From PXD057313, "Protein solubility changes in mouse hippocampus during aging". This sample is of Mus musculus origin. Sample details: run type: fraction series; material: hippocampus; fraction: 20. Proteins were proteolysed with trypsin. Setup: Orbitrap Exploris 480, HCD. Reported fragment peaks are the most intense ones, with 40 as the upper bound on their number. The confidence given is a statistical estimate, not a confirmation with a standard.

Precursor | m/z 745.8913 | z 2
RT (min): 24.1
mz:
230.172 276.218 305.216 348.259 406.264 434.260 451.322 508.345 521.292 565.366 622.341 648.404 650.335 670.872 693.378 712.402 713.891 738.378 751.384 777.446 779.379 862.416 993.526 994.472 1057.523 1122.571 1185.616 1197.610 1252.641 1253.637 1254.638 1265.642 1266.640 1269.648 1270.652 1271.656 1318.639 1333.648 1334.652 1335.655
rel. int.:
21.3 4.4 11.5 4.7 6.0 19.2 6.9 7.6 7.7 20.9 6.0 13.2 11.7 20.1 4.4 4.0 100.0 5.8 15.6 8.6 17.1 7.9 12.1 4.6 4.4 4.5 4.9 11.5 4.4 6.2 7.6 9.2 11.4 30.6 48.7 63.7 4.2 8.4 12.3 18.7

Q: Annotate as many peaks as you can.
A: whole tag (305.216), a1 (406.264), b1 (434.260), y1 (451.322), y2 (508.345), b2 (521.292), y3 (565.366), a3 (622.341), y4-CH4SO (648.404), b3 (650.335), y4 (712.402), precursor-CH4SO 2+ (713.891), a4 (751.384), y5-CH4SO (777.446), b4 (779.379), b5-CH4SO (862.416), y7-CH4SO (993.526), y7 (1057.523)

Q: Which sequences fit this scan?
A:
- (tmtpro)-ESEEM(ox)GGK(tmtpro) (99%)

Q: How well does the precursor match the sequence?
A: The error is +6.8 ppm, given a calculated m/z of 745.8863.

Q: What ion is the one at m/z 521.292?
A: For m/z 521.292, the assignment is b2: the first 2 residues (ES), charge 1+.

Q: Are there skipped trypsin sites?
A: No site was missed.

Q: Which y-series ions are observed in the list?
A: y1, y2, y3, y4 and y7.